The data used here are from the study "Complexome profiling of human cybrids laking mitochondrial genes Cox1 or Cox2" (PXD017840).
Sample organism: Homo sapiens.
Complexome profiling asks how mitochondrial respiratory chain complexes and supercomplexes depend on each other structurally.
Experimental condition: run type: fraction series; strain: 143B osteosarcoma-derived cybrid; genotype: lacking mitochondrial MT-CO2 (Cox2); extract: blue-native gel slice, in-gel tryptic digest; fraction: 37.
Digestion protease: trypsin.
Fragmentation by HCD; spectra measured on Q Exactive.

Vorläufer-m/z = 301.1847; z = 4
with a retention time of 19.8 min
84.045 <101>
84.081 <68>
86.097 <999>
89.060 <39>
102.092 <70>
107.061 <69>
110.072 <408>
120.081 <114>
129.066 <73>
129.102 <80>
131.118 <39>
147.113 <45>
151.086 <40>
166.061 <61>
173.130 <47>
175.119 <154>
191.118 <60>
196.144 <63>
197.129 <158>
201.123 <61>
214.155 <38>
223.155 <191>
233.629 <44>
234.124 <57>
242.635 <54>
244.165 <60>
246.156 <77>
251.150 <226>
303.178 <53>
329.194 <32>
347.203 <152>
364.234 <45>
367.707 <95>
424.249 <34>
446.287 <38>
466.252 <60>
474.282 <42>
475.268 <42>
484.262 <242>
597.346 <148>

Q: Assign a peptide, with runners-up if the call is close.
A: LQILHIHTAR [99%]

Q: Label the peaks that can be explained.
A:
175.12,y1
246.16,y2
347.20,y3
484.26,y4
242.64,y4^2+
597.35,y5
367.71,y6^2+
424.25,y7^2+
329.19,y3-18
466.25,y4-18
233.63,y4-18^2+
234.12,y4-17^2+
214.16,a2
223.16,int LH-28
251.15,int LH
364.23,int ILH
84.05,imm Q-17
86.10,imm L/I
110.07,imm H

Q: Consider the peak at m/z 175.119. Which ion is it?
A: It is y1 at m/z 175.119: the last residue (R), charge 1+.

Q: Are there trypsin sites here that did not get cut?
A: None present.